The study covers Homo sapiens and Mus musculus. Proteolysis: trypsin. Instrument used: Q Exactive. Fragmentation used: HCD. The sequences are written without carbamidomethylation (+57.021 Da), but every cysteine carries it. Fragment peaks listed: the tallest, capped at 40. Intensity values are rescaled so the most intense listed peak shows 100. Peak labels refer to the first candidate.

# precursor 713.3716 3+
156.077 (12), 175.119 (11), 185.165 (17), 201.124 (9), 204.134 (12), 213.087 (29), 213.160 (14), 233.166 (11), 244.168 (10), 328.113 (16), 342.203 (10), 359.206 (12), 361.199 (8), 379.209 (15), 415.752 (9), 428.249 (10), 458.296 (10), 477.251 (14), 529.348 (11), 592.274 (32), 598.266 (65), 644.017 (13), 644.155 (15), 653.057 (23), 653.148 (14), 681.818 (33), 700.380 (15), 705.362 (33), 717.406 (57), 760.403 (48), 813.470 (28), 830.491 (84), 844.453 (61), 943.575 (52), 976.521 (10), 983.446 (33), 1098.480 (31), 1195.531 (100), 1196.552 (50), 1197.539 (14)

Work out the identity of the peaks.
m/z 204.134: y2 +GK
m/z 477.251: y4 +CL
m/z 592.274: y5 +D
m/z 705.362: y6 +L
m/z 983.446: y8 +DY
m/z 1098.480: y9 +D
m/z 1195.531: y10 +P
m/z 598.266: y10++
m/z 379.209: b3 +QLH
m/z 717.406: b6 +PQL
m/z 359.206: b6++
m/z 830.491: b7 +L
m/z 415.752: b7++
m/z 943.575: b8 +L
m/z 361.199: b3-H2O
m/z 700.380: b6-NH3
m/z 813.470: b7-NH3
m/z 213.087: PD internal
m/z 328.113: PDD internal

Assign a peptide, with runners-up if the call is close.
1) QLHPQLLLPDDYLDCLGK, 99%

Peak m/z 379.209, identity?
The m/z 379.209 peak is b3, meaning the first 3 residues (QLH), charge 1+.

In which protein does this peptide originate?
Glypican-1 (GPC1, P35052, Homo sapiens), residues 177 to 194.

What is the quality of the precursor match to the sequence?
Taking 713.3699 as the calculated m/z, the error equals +2.4 ppm.

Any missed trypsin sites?
There are none.